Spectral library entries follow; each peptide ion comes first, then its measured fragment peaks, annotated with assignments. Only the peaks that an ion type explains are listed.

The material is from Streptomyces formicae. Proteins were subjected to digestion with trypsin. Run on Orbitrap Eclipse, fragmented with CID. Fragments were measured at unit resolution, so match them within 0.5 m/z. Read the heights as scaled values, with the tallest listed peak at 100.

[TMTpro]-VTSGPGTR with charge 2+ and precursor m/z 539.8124
175.13(14) = y1;
376.26(23) = a1;
404.31(84) = b1;
413.20(18) = y4-NH3;
430.21(14) = y4;
470.24(10) = y5-NH3;
487.13(25) = y5;
505.25(28) = b2;
530.81(100) = p-H2O^2;
574.36(20) = b3-H2O or y6;
592.34(26) = b3;
649.37(56) = b4;
675.34(94) = y7;
676.40(8) = y7 M+1;
803.42(24) = b6;
886.55(9) = b7-H2O;
904.46(51) = b7
Match probability: 99%

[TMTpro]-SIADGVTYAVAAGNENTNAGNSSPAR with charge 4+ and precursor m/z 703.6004
343.17(23) = y3;
430.25(29) = y4;
499.30(21) = y5-H2O;
517.24(26) = y5;
631.37(18) = y6;
666.25(30) = y13^2;
688.35(44) = y7;
689.31(16) = y7 M+1;
694.95(100) = y14^2;
730.32(45) = y15^2 or b5-H2O;
748.48(15) = b5;
759.32(15) = y8;
765.80(38) = y16^2;
815.33(24) = y17^2;
847.50(27) = b6;
850.97(32) = y18^2;
930.57(13) = b7-H2O;
932.92(13) = y19^2
Match probability: 99%

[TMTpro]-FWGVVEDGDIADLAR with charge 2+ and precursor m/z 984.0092
359.24(20) = y3;
424.29(8) = a1;
452.27(35) = b1;
638.35(18) = b2;
658.36(65) = y6;
659.53(7) = y6 M+1;
695.47(10) = b3;
794.45(32) = b4;
830.47(100) = y8;
831.41(9) = y8 M+1;
893.51(79) = b5;
945.43(30) = y9;
1022.70(17) = b6;
1056.50(7) = y10-H2O;
1074.60(30) = y10;
1137.64(97) = b7;
1138.49(8) = b7 M+1;
1173.55(36) = y11;
1174.57(8) = y11 M+1;
1272.67(17) = y12;
1309.64(81) = b9;
1310.58(14) = b9 M+1;
1329.69(48) = y13;
1330.71(10) = y13 M+1;
1422.66(9) = b10;
1493.64(8) = b11;
1515.80(63) = y14;
1516.68(17) = y14 M+1;
1608.76(48) = b12;
1792.91(8) = b14
Match probability: 99%